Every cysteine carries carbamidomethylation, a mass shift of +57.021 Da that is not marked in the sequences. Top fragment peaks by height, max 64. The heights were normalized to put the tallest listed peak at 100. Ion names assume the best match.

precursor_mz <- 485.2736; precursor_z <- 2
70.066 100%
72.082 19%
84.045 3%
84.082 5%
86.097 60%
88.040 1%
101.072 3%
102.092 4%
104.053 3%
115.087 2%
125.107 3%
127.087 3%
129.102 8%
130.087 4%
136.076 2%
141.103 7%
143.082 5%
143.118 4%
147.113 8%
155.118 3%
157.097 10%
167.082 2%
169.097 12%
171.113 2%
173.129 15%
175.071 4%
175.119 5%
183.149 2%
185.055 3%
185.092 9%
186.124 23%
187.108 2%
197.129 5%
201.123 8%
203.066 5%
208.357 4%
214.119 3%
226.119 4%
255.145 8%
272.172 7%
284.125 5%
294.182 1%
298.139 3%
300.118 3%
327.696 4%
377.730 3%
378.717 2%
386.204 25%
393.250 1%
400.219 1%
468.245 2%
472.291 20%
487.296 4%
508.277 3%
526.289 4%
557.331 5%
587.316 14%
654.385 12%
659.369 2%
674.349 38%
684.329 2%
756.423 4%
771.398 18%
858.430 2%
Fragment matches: y1 +K (147.113); y7 (659.369); y8 +P (756.423); y8++ (378.717); b2 +NV (214.119); y1-H2O (129.102); y1-NH3 (130.087); y2-NH3 (201.123); a2 (186.124); AA-CO internal (115.087); AA internal (143.082); VP internal (197.129); PDA internal (284.125); PDALA internal (468.245); imm. P (70.066); imm. V (72.082); imm. K-NH3 (84.082); imm. L/I (86.097); imm. D (88.040)
Hits:
- NVPDALAAAK, fairly confident, 90%
Mods: none
Calculated mass: 968.5291 Da
Mass error: +3.7 ppm
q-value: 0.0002
Protein: PH domain and leucine rich repeat protein phosphatase 1 (PHLPP1, A0ABI7Z9L4)
Species: Felis catus
Precursor neutral mass: 968.533 Da
Order taken from the database: N1-V2, D4-A9

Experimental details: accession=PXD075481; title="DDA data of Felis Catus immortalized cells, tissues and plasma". The material is from Felis catus. Peptides were generated by digestion with trypsin. Recorded with HCD fragmentation (instrument: Q Exactive HF).